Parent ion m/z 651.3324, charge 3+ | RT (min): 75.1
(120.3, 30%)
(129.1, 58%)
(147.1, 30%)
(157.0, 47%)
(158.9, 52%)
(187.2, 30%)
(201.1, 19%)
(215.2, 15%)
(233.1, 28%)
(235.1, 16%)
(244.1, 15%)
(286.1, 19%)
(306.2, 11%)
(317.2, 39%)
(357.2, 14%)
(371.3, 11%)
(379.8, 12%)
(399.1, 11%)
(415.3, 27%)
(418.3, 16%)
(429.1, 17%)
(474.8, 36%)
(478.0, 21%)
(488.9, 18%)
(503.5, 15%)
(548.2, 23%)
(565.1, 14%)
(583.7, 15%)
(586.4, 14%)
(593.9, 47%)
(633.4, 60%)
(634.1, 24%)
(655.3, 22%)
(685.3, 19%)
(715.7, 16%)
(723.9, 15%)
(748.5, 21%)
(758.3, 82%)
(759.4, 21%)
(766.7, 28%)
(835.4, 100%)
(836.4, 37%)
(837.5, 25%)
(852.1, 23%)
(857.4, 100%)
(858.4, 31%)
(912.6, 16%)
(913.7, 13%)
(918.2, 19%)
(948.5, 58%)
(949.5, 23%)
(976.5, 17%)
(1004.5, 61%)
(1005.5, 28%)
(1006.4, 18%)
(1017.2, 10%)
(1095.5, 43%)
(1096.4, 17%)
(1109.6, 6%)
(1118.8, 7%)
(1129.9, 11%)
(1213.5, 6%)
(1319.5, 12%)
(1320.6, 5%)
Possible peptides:
1) GDGMRGLAVFISDIRNCK [0.90]
Modifications: none
Elemental formula: C82H138N26O25S2
Calculated mass: 1950.9768 Da
Precursor mass error: -0.7 ppm
Share of listed intensity explained: 62%
Bonds covered: 8 of 17
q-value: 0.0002
Measured neutral mass: 1950.975 Da
Fragment matches: [(120.3, "immonium F"), (129.1, "y1-H2O"), (147.1, "y1"), (233.1, "y2-NH3"), (317.2, "y5²⁺"), (379.8, "b8²⁺"), (399.1, "y10³⁺"), (418.3, "y7²⁺"), (429.1, "b9²⁺"), (474.8, "y8²⁺"), (548.2, "y9²⁺"), (593.9, "b12-H2O²⁺ or y16³⁺"), (633.4, "y5"), (748.5, "y6"), (758.3, "b8"), (759.4, "b8 13C"), (835.4, "y7"), (836.4, "y7 13C"), (852.1, "b16²⁺"), (857.4, "b9"), (858.4, "b9 13C"), (948.5, "y8"), (949.5, "y8 13C"), (1004.5, "b10"), (1005.5, "b10 13C"), (1095.5, "y9"), (1096.4, "y9 13C"), (1319.5, "b13"), (1320.6, "b13 13C")]

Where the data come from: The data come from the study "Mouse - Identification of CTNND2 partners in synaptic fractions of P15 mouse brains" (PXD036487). The sample was prepared from Mus musculus. Recorded for this sample: strain: Swiss; material: brain synaptic membrane fraction; time: postnatal day 15. Cleaved with trypsin. Instrument: Orbitrap Fusion; fragmentation: HCD. Expect fragment mass errors of up to 0.5 m/z.